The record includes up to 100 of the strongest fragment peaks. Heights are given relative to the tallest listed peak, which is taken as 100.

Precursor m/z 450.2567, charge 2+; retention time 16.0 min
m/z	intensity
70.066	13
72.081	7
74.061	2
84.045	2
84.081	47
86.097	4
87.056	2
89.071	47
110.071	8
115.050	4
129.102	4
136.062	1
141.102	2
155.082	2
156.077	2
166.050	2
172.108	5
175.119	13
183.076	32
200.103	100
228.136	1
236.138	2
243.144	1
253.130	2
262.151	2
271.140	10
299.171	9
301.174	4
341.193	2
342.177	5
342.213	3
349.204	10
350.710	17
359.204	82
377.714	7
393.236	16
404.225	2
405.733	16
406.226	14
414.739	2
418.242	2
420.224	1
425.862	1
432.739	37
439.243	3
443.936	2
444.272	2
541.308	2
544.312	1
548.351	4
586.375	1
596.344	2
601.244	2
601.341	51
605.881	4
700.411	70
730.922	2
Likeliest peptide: AQVK(gg)PSR, 0.99
PTMs: a diglycine remnant of ubiquitin on K4
Precursor mass error: +0.4 ppm
Intensity explained: 65%
Cleavages seen: 6 of 6
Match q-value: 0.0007
Peak annotations: immonium P at 70.07; immonium V at 72.08; immonium Q-NH3 at 84.05; a2 at 172.11; y1 at 175.12; b2-NH3 at 183.08; b2 at 200.10; internal QV at 228.14; y2 at 262.15; b3 at 299.17; y4++ at 301.17; y3-H2O at 341.19; y3-NH3 at 342.18; internal VK(gg) at 342.21; y5++ at 350.71; y3 at 359.20; y6-H2O++ at 405.73; y6-NH3++ at 406.23; y6++ at 414.74; b4 at 541.31; y4 at 601.34; y5 at 700.41

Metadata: Species sampled: Mus musculus. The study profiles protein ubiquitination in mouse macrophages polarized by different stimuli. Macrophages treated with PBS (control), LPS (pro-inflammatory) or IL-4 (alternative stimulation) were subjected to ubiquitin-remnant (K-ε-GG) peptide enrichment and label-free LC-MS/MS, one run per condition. Experimental condition: material: macrophages; treatment: interleukin-4; extract: K-ε-GG ubiquitin remnant peptide enrichment. Protease: trypsin. Acquired on Q Exactive with HCD.